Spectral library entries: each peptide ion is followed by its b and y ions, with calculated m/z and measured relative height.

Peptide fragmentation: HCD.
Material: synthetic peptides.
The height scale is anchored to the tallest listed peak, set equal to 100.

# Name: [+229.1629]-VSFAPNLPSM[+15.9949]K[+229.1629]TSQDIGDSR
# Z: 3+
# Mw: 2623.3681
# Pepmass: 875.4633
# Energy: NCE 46
m/z	norm. int.	ion
175.119	18.0	y1
262.151	100.0	y2
329.239	26.0	b1
377.178	1.0	y3
416.271	40.0	b2
434.199	3.0	y4
547.283	29.0	y5
563.339	36.0	b3
634.376	37.0	b4
662.310	2.0	y6
731.429	1.0	b5
790.369	1.0	y7
845.472	11.0	b6
877.401	5.0	y8
958.556	2.0	b7
978.449	2.0	y9

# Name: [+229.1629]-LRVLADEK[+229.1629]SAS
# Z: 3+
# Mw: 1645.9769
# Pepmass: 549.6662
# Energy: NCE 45
m/z	norm. int.	ion
106.050	7.0	y1
177.087	6.0	y2
250.181	34.0	b2++
299.716	5.0	b3++
343.254	13.0	b1
356.258	9.0	b4++
391.776	5.0	b5++
449.290	100.0	b6++
499.355	8.0	b2
513.811	13.0	b7++
598.424	3.0	b3
621.377	19.0	y4
652.872	3.0	y10++
692.440	2.0	b8++
711.508	4.0	b4
735.956	2.0	b9++
750.419	18.0	y5
782.545	5.0	b5
865.446	9.0	y6
897.572	32.0	b6
936.484	10.0	y7
1026.615	18.0	b7
1049.568	4.0	y8
1148.636	4.0	y9

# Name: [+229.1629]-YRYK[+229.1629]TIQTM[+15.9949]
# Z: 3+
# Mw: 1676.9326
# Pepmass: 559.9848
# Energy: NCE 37
m/z	norm. int.	ion
166.053	59.7	y1
267.101	31.6	y2
275.171	14.0	b2++
393.234	10.5	b1
535.332	7.0	b4++
549.335	21.1	b2
585.855	50.9	b5++
642.397	63.1	b6++
706.427	100.0	b7++
712.398	8.8	b3
756.951	21.1	b8++

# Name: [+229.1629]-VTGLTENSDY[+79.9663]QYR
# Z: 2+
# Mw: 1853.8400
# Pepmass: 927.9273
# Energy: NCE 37
m/z	norm. int.	ion
175.119	70.0	y1
329.239	100.0	b1
338.182	19.0	y2
430.286	35.0	b2
466.241	11.0	y3
487.308	48.0	b3
600.392	49.0	b4
701.440	28.0	b5
709.271	84.0	y4
824.297	5.0	y5
830.482	31.0	b6
911.329	17.0	y6
944.525	21.0	b7
1025.372	21.0	y7
1031.557	6.0	b8
1146.584	35.0	b9
1154.415	7.0	y8
1255.463	20.0	y9
1368.547	5.0	y10
1389.614	5.0	b10
1425.568	12.0	y11
1526.616	25.0	y12
1680.736	9.0	b12

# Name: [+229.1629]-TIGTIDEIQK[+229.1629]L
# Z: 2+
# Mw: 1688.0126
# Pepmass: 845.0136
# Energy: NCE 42
m/z	norm. int.	ion
331.218	100.0	b1
444.302	34.0	b2
489.360	40.0	y2
501.323	29.0	b3
602.371	37.0	b4
617.418	35.0	y3
715.455	12.0	b5
730.502	15.0	y4
779.466	3.0	b10++
830.482	49.0	b6
859.545	16.0	y5
959.525	38.0	b7
974.572	12.0	y6
1072.609	11.0	b8
1087.656	5.0	y7
1188.704	3.0	y8
1200.667	5.0	b9
1245.725	9.0	y9
1358.809	5.0	y10

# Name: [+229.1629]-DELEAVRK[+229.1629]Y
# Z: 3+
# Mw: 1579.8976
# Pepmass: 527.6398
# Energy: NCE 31
m/z	norm. int.	ion
345.197	13.8	b1
397.758	6.9	y4++
433.276	100.0	y5++
474.240	31.0	b2
521.790	17.2	b7++
539.339	41.4	y2
554.340	34.5	y7++
587.324	41.4	b3
618.861	44.8	y8++
716.366	96.5	b4
787.404	44.8	b5
886.472	6.9	b6

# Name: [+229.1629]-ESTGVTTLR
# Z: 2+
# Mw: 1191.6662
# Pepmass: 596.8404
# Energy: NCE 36
m/z	norm. int.	ion
175.119	100.0	y1
288.203	9.0	y2
359.213	43.0	b1
389.251	6.0	y3
446.245	15.0	b2
490.298	8.0	y4
547.292	12.0	b3
589.367	3.0	y5
604.314	45.0	b4
646.388	15.0	y6
703.382	65.0	b5
747.436	14.0	y7
804.430	43.0	b6
834.468	60.0	y8
905.478	46.0	b7
1018.562	20.0	b8

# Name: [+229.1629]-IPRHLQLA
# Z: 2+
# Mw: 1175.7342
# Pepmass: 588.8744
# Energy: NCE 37
m/z	norm. int.	ion
203.139	6.0	y2
343.254	55.0	b1
367.237	8.0	b4++
423.779	40.0	b5++
487.809	95.0	b6++
544.351	21.0	b7++
581.341	13.0	y5
596.408	12.0	b3
733.467	5.0	b4
834.494	100.0	y7

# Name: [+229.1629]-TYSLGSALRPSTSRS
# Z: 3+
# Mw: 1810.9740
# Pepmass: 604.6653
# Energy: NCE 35
m/z	norm. int.	ion
106.050	9.0	y1
262.151	3.0	y2
317.661	10.0	y6++
331.218	20.0	b1
395.712	3.0	y7++
450.231	5.0	y4
452.254	7.0	y8++
494.281	10.0	b2
537.263	7.0	y5
559.799	5.0	y11++
581.313	47.0	b3
589.840	53.0	b9++
634.315	100.0	y6
659.857	13.0	y13++
694.397	14.0	b4
732.406	11.0	b12++
741.389	27.0	y14++
751.419	22.0	b5
775.922	21.0	b13++
838.451	19.0	b6
909.488	21.0	b7
1022.572	6.0	b8